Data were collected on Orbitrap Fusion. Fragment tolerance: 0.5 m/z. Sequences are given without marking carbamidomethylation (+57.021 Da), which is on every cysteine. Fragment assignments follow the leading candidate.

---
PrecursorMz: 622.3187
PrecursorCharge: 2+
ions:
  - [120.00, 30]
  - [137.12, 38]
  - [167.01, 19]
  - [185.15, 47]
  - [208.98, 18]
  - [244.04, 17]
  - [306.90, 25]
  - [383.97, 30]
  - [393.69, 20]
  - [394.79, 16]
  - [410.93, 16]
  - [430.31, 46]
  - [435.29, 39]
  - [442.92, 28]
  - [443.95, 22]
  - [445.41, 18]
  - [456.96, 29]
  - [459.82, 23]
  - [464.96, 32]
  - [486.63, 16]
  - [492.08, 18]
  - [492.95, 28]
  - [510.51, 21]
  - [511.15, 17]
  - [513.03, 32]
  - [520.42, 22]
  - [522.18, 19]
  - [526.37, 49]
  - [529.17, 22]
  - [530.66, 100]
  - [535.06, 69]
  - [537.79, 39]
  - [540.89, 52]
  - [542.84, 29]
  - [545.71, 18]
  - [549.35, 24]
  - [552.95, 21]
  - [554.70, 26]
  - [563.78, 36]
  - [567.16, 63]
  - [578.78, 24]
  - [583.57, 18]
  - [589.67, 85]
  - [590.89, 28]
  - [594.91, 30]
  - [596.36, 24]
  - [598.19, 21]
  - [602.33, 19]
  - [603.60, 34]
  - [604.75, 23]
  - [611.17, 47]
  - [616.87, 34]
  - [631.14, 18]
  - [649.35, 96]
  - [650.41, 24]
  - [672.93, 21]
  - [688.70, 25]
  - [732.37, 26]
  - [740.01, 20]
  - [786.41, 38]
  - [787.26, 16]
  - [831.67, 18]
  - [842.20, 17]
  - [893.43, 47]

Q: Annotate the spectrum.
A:
185.15	y1 +R(+10.01)
649.35	y5
786.41	y6 +H
393.69	y6^2
520.42	y9^2 +GPV
732.37	b7
244.04	b3-18
650.41	y5 iso1
787.26	y6 iso1

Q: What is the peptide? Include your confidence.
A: FGGPVHHQAQR(+10.01)
Assignment confidence: 0.99

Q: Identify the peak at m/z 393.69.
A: mz=393.69; ion=y6^2; description=the last 6 residues (HHQAQR), charge 2+

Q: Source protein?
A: ELAV-like protein 1 (ELAVL1, Q15717), residues 207 to 217.